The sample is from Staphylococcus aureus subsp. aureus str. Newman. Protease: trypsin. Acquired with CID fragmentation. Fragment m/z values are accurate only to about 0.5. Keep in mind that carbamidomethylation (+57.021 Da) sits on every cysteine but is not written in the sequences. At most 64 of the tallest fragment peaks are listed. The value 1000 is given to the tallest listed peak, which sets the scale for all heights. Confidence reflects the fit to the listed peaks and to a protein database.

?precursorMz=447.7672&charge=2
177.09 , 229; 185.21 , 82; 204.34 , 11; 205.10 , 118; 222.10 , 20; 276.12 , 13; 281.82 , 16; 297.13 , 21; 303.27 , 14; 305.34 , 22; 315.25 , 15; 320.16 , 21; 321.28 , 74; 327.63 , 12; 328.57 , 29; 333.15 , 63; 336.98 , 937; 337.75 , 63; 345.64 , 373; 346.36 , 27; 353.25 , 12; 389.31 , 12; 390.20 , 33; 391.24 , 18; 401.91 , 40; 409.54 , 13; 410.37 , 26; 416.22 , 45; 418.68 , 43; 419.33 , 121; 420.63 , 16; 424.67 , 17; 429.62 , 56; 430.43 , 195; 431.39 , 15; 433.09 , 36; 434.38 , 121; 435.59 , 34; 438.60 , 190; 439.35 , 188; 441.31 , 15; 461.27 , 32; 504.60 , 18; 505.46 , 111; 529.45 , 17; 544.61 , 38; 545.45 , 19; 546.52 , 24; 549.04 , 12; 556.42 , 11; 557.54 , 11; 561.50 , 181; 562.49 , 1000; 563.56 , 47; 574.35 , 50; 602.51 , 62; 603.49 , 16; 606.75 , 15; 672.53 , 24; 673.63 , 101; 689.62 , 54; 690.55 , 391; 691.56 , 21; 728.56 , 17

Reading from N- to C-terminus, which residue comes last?
Residue: arginine (R).

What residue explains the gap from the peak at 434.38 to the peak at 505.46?
The gap amounts to 71.08; the matching residue is alanine (A) at residue mass 71.04.

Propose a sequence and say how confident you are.
GFQGAIK[Label:13C(6)15N(2)]R[Label:13C(6)15N(4)]
Est. probability: 0.99

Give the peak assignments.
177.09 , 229 [a2]; 185.21 , 82 [y1]; 204.34 , 11 [unknown]; 205.10 , 118 [b2]; 222.10 , 20 [unknown]; 276.12 , 13 [unknown]; 281.82 , 16 [unknown]; 297.13 , 21 [unknown]; 303.27 , 14 [unknown]; 305.34 , 22 [a3]; 315.25 , 15 [unknown]; 320.16 , 21 [unknown]; 321.28 , 74 [y2]; 327.63 , 12 [unknown]; 328.57 , 29 [unknown]; 333.15 , 63 [b3]; 336.98 , 937 [unknown]; 337.75 , 63 [unknown]; 345.64 , 373 [y6(2+)]; 346.36 , 27 [unknown]; 353.25 , 12 [unknown]; 389.31 , 12 [unknown]; 390.20 , 33 [b4]; 391.24 , 18 [unknown]; 401.91 , 40 [unknown]; 409.54 , 13 [unknown]; 410.37 , 26 [unknown]; 416.22 , 45 [unknown]; 418.68 , 43 [unknown]; 419.33 , 121 [y7(2+)]; 420.63 , 16 [unknown]; 424.67 , 17 [unknown]; 429.62 , 56 [unknown]; 430.43 , 195 [unknown]; 431.39 , 15 [unknown]; 433.09 , 36 [unknown]; 434.38 , 121 [y3]; 435.59 , 34 [unknown]; 438.60 , 190 [parent-H2O(2+)]; 439.35 , 188 [unknown]; 441.31 , 15 [unknown]; 461.27 , 32 [b5]; 504.60 , 18 [unknown]; 505.46 , 111 [y4]; 529.45 , 17 [unknown]; 544.61 , 38 [unknown]; 545.45 , 19 [unknown]; 546.52 , 24 [unknown]; 549.04 , 12 [unknown]; 556.42 , 11 [unknown]; 557.54 , 11 [unknown]; 561.50 , 181 [unknown]; 562.49 , 1000 [y5]; 563.56 , 47 [y5 13C]; 574.35 , 50 [b6]; 602.51 , 62 [unknown]; 603.49 , 16 [unknown]; 606.75 , 15 [unknown]; 672.53 , 24 [unknown]; 673.63 , 101 [unknown]; 689.62 , 54 [unknown]; 690.55 , 391 [y6]; 691.56 , 21 [y6 13C]; 728.56 , 17 [unknown]

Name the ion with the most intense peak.
That's y5 at m/z 562.49, in other words the last 5 residues (GAIKR), charge 1+.